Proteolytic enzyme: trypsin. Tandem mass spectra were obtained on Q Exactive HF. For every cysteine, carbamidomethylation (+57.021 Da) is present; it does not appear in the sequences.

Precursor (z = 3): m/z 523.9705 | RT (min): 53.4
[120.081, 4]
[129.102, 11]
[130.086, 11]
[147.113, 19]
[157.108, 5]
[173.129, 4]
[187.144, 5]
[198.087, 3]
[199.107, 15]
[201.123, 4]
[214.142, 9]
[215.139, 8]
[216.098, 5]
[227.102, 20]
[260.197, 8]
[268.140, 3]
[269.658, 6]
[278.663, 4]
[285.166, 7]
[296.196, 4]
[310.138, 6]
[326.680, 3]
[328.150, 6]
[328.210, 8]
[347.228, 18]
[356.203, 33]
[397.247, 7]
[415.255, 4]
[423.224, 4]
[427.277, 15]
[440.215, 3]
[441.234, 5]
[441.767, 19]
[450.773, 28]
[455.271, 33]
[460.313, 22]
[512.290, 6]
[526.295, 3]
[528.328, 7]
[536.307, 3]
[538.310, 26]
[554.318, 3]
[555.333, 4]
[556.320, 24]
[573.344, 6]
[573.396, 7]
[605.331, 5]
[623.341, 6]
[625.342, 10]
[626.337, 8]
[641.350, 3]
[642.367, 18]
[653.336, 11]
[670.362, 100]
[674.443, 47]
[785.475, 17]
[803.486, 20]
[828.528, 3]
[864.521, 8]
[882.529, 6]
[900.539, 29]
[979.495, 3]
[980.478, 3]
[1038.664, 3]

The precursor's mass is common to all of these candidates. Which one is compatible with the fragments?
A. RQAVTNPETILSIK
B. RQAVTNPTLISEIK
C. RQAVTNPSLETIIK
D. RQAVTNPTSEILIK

Choice A (RQAVTNPETILSIK).

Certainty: 0.99
What each peak is: y1-H2O at 129.10, y1-NH3 at 130.09, y1 at 147.11, int(VT-CO) at 173.13, int(TI-CO) at 187.14, int(TN-H2O) at 198.09, int(PE-CO) at 199.11, int(VT) at 201.12, int(TI) at 215.14, int(TN) at 216.10, int(PE) at 227.10, y2 at 260.20, b2-NH3 at 268.14, b5-H2O(2+) at 269.66, b5(2+) at 278.66, b2 at 285.17, int(PET-H2O) at 310.14, b6-H2O(2+) at 326.68, int(PET) at 328.15, a3 at 328.21, y3 at 347.23, b3 at 356.20, int(TILS) at 415.26, a4 at 427.28, b8-NH3(2+) at 440.22, int(PETI) at 441.23, y8-H2O(2+) at 441.77, y8(2+) at 450.77, b4 at 455.27, y4 at 460.31, a5 at 528.33, b5-H2O at 538.31, int(PETIL) at 554.32, b5 at 556.32, y5 at 573.40, int(PETILS) at 641.35, a6 at 642.37, b6-NH3 at 653.34, b6 at 670.36, y6 at 674.44, y7-H2O at 785.48, y7 at 803.49, y8-H2O at 882.53, y8 at 900.54, b9-H2O at 979.50, b9-NH3 at 980.48